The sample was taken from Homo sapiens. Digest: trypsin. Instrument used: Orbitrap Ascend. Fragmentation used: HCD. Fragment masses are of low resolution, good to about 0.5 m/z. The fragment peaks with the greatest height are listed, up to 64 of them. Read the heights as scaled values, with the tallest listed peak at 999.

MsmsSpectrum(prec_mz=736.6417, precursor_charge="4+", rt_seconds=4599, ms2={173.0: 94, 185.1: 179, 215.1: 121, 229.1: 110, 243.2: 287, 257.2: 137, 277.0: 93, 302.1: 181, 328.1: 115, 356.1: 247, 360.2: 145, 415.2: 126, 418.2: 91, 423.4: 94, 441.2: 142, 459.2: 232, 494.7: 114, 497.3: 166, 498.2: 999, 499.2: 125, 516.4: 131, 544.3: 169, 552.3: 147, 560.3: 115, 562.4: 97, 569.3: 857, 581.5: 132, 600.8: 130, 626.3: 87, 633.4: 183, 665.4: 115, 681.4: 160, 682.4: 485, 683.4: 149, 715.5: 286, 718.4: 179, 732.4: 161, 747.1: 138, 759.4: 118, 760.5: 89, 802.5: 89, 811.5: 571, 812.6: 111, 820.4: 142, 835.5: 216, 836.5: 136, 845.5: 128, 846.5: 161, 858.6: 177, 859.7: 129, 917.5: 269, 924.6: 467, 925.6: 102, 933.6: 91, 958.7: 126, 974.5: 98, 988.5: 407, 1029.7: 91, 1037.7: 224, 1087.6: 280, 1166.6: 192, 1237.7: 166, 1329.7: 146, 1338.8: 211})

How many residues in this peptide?
A total of 29 residues.

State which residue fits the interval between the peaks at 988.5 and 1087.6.
The spacing comes out at 99.1. That corresponds to valine (V), residue mass 99.1.

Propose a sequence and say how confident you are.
{"VGAGAPVYMAAVLEYLTAEILELAGNAAR(+10.01)": 0.99}

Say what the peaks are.
mz,ion
185.1,y1
257.2,a4
356.1,b5
441.2,y4
498.2,y5
499.2,y5 isotope
552.3,b7
569.3,y6
665.4,b14++ or y7-NH3
682.4,y7
683.4,y7 isotope
715.5,b8
732.4,precursor-H2O++++
747.1,b15++
811.5,y8
812.6,y8 isotope
846.5,b9
917.5,b10
924.6,y9
925.6,y9 isotope
988.5,b11
1037.7,y10
1087.6,b12
1166.6,y11
1237.7,y12
1329.7,b14
1338.8,y13